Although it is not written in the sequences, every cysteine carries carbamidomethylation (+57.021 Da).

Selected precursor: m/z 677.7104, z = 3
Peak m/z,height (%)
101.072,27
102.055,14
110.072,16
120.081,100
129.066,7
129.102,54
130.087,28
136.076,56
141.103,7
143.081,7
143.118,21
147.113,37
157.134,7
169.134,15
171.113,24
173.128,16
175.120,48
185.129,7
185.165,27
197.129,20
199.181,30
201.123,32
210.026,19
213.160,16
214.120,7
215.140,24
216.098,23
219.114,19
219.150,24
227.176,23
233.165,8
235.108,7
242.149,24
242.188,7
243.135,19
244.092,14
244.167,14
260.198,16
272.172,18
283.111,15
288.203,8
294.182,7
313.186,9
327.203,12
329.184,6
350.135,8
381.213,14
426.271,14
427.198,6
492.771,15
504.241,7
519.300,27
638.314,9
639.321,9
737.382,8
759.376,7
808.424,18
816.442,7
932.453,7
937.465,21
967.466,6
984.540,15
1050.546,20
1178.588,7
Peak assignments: 147.113 y1, 381.213 y3, 638.314 y5, 737.382 y6, 808.424 y7, 937.465 y8, 1050.546 y9, 171.113 b2, 242.149 b3, 313.186 b4, 426.271 b5, 129.102 y1-H2O, 130.087 y1-NH3, 201.123 y2-NH3, 143.118 a2, 214.120 internal-AAA, 327.203 internal-AAAL, 329.184 internal-SQI, 101.072 immonium Q, 102.055 immonium E, 136.076 immonium Y
Peptide matches:
1) VAAALVSQIQLEAVQEYAK - very strong
Molecular formula: C91H151N23O29 | Monoisotopic mass: 2030.1048 Da | Intensity explained: 39% | Organism: Homo sapiens | Measured neutral mass: 2030.109 Da | Order taken from the database: V1-A2, V6-Q10, Q15-E16, Y17-A18

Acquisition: The analysed material came from Homo sapiens. The study identifies the protein content of purified human centrosomes. Two independently prepared centrosome fractions were analysed by nanoLC-MS/MS and their protein contents compared. Recorded for this sample: material: purified centrosomes; extract: centrosome fraction; method: nanoLC-MS/MS, Q Exactive. For digestion, trypsin was used. For these spectra the fragmentation method was HCD.